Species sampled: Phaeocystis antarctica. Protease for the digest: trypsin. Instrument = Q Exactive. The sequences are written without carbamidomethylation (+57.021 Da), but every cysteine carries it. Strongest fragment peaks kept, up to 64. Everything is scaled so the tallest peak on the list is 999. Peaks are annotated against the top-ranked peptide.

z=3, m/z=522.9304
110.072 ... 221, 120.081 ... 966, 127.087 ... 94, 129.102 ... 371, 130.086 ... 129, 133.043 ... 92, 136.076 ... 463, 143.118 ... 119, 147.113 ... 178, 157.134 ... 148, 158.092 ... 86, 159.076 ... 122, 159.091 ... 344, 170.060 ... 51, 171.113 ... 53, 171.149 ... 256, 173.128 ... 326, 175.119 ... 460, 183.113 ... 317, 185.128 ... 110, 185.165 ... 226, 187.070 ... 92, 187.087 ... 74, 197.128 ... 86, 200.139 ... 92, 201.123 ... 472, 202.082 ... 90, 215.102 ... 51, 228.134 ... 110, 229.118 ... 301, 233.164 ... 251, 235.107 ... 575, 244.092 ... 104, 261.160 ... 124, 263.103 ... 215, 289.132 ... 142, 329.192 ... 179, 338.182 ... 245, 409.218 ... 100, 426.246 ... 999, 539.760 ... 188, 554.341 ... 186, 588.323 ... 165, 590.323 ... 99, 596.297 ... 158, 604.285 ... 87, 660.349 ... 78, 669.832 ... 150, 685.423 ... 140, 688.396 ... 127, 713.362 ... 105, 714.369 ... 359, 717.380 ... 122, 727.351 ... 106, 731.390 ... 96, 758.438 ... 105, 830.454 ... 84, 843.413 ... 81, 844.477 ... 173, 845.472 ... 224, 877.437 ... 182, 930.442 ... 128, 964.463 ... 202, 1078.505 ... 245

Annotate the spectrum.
[(175.119, "y1 +R"), (329.192, "y3 +PG"), (426.246, "y4 +P"), (554.341, "y5 +K"), (714.369, "y6 +C"), (877.437, "y7 +Y"), (964.463, "y8 +S"), (1078.505, "y9 +N"), (539.760, "y9++"), (596.297, "y10++ +L"), (669.832, "y11++ +F"), (727.351, "y12++ +D"), (229.118, "b2 +LD"), (158.092, "y1-NH3"), (409.218, "y4-NH3"), (201.123, "a2"), (200.139, "internal-LN-CO"), (202.082, "internal-NS"), (228.134, "internal-LN"), (233.164, "internal-FL-CO"), (235.107, "internal-DF-CO"), (261.160, "internal-FL"), (263.103, "internal-DF"), (289.132, "internal-CK"), (120.081, "immonium F"), (133.043, "immonium C(cam)"), (136.076, "immonium Y")]

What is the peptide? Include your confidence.
LDFLNSYCKPPGR
ID confidence: almost certain

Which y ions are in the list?
y1, y3, y4, y5, y6, y7, y8, y9, y10, y11 and y12.

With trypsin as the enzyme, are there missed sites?
No site was missed.